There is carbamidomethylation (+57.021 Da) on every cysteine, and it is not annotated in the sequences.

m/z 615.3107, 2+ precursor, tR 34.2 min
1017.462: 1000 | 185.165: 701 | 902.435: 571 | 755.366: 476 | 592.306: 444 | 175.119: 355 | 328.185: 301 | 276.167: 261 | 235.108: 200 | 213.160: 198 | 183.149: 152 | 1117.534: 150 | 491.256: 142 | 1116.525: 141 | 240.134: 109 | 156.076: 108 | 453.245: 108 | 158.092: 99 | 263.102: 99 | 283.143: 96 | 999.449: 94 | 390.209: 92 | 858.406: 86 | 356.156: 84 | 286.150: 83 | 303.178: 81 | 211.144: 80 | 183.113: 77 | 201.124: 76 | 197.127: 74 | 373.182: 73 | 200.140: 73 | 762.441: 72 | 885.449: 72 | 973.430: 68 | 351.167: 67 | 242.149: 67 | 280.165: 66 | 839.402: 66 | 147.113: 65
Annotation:
  175.119 y1 +R
  303.178 y2 +Q
  390.209 y3 +S
  491.256 y4 +T
  592.306 y5 +T
  755.366 y6 +Y
  902.435 y7 +F
  1017.462 y8 +D
  1116.525 y9 +V
  213.160 b2 +IV
  328.185 b3 +D
  158.092 y1-17
  286.150 y2-17
  373.182 y3-17
  999.449 y8-18
  185.165 a2
  235.108 int DF-28
  263.102 int DF
  1117.534 y9 M+1
Assignment: IVDFYTTSQR, probability 99%
Formula: C55H84N14O18
Calculated monoisotopic mass: 1228.6088 Da
Share of listed intensity explained: 73%
Bond coverage: 9 of 9
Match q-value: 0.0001
Organism: Madurella mycetomatis
Measured neutral mass: 1228.607 Da
Order taken from the database: none

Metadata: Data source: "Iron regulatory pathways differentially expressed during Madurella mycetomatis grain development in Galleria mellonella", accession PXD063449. organism=Madurella mycetomatis. Experimental condition: strain: MM55; material: mycelia; treatment: iron limitation; time: 7 days; medium: iron-deplete yeast nitrogen base with glucose and glutamine, pH 6.5; extract: SDS lysate, FASP tryptic digest. The sample was digested using trypsin. The fragmentation method was HCD, and the measurements were made on Q Exactive.